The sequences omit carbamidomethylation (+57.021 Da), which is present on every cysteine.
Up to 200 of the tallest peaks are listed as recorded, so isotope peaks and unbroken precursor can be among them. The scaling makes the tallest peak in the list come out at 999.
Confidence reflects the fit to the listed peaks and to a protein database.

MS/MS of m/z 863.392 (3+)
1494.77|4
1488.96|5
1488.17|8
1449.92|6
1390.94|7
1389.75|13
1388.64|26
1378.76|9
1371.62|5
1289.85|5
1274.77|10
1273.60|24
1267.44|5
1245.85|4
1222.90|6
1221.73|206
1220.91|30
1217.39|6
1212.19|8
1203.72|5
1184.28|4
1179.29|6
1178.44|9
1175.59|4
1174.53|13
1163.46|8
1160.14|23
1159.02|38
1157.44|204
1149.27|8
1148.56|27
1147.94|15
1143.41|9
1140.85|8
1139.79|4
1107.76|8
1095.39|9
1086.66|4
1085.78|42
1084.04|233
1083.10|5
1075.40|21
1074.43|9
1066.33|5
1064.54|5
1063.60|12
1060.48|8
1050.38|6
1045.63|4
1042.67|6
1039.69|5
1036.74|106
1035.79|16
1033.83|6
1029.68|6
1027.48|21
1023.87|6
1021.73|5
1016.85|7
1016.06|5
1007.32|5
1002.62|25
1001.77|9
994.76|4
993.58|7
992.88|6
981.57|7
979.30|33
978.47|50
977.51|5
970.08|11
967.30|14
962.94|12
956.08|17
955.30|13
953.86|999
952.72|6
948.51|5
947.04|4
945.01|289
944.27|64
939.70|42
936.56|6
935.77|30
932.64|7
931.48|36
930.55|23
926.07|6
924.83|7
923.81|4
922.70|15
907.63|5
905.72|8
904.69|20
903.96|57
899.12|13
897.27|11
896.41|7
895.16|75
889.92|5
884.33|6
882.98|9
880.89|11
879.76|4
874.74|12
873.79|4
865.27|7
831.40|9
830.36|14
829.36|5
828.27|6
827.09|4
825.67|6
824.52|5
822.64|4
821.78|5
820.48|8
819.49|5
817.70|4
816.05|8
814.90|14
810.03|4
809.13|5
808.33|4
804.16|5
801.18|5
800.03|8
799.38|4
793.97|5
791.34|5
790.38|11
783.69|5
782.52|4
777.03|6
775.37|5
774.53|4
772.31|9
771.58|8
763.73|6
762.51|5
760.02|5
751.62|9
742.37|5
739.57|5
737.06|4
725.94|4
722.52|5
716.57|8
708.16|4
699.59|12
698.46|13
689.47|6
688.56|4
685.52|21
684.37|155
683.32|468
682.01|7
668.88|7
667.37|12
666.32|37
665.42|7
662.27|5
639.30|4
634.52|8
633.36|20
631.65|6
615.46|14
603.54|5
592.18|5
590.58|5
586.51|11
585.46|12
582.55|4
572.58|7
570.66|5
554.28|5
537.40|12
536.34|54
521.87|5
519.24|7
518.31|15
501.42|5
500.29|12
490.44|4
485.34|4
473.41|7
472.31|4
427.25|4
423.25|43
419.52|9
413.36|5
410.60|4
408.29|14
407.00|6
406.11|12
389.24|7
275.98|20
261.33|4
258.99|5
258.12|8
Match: GTLFVDPLSDGDACSRDVPYFQE
Conf.: 0.99
Monoisotopic mass: 2587.1537 Da
Cleavages seen: 9 of 22
Marked peaks: 275.98 [y2] | 423.25 [y3] | 633.36 [b6] | 634.52 [b6 13C] | 666.32 [y5-NH3] | 667.37 [y5-NH3 13C] | 683.32 [y5] | 684.37 [y5 13C] | 903.96 [b17²⁺] | 930.55 [b9] | 953.86 [b18²⁺] | 978.47 [y17²⁺] | 1085.78 [y19²⁺] | 1157.44 [b21²⁺] | 1159.02 [y20²⁺] | 1220.91 [b22²⁺]

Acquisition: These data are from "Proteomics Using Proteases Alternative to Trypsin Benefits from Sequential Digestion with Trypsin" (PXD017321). Sample species: Schizosaccharomyces pombe OY26. Sample conditions: strain: oy26; material: whole cell lysate; extract: in-gel digest with GluC. Enzyme: Glu-C. Measured on LTQ Orbitrap Elite (CID). Expect fragment mass errors of up to 0.5 m/z.